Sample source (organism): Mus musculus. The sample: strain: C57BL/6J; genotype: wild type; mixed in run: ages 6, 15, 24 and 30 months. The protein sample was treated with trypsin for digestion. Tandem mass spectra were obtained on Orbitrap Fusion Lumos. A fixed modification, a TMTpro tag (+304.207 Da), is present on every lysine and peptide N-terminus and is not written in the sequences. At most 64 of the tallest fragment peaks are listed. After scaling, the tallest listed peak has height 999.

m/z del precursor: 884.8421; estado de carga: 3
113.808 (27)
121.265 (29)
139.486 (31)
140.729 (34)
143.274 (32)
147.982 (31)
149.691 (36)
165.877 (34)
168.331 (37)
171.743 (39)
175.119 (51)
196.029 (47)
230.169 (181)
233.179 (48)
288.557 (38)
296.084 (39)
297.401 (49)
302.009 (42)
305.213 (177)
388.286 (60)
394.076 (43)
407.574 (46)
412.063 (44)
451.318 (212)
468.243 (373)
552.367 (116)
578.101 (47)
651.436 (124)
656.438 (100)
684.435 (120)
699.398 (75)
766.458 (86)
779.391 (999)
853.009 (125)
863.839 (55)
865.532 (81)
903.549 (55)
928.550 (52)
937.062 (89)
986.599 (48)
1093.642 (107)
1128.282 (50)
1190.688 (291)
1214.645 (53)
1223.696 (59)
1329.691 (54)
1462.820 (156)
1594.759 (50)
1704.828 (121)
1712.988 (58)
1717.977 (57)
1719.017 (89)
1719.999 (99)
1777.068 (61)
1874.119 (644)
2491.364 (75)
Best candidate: M[+31.9898]PVDPPGKPEVVDVTK (prob. 90%)
Molecular formula: C100[13C]21H201N21[15N]6O35S; Theoretical neutral mass: 2651.5026 Da; Precursor error: +0.7 ppm; Backbone bonds with an ion: 10 of 15; Protein's organism: Mus musculus; Precursor neutral mass: 2651.504 Da; Residues the ladder does not order: P2-D4, P6-K8, E10-V11
Annotation:
- 779.391: b4
- 1874.119: y12
- 468.243: b1
- 1190.688: y8
- 451.318: y1
- 305.213: whole tag
- 1462.820: b8
- 651.436: y3
- 684.435: internal PPGK
- 552.367: y2
- 1093.642: y7
- 766.458: y4
- 865.532: y5
- 1777.068: y11